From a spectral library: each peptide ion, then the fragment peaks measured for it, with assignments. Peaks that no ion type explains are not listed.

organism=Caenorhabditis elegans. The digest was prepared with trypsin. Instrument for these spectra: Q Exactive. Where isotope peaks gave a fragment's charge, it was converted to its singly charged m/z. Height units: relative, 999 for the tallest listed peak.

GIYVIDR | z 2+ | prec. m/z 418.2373
665.361	999 <y5>
143.118	928 <a2>
403.230	638 <y3>
502.299	498 <y4>
175.119	439 <y1>
235.144	275 <internal YV-CO>
171.113	103 <b2>
273.119	82 <y2-NH3>
263.139	75 <internal YV>
334.176	41 <b3>
229.119	39 <internal ID>
290.146	38 <y2>
386.201	30 <y3-NH3>
648.340	26 <y5-NH3>
158.092	23 <y1-NH3>
Confidence: fairly confident, 95%

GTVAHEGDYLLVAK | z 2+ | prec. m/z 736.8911
1144.601	999 <y10>
1043.476	972 <b10>
1156.563	736 <b11>
218.150	731 <y2>
930.397	434 <b9>
147.113	430 <y1>
1007.541	413 <y9>
240.134	399 <b3-H2O>
1215.636	374 <y11>
317.217	372 <y3>
878.497	253 <y8>
595.284	227 <b6>
258.144	209 <b3>
438.243	153 <a5>
209.103	141 <internal AH>
466.242	140 <b5>
1015.486	131 <a10>
430.302	118 <y4>
200.139	88 <y2-H2O>
338.146	76 <internal AHE>
1255.621	61 <b12>
767.329	52 <b8>
578.780	46 <b11++>
267.109	45 <internal HE>
201.123	37 <y2-NH3>
727.892	35 <p-H2O++>
1025.460	34 <b10-H2O>
912.380	32 <b9-H2O>
569.777	30 <b11-H2O++>
728.381	29 <p-NH3++>
159.076	27 <b2>
329.182	25 <b4>
181.108	24 <internal AH-CO>
311.170	23 <b4-H2O>
Confidence: confident, 99%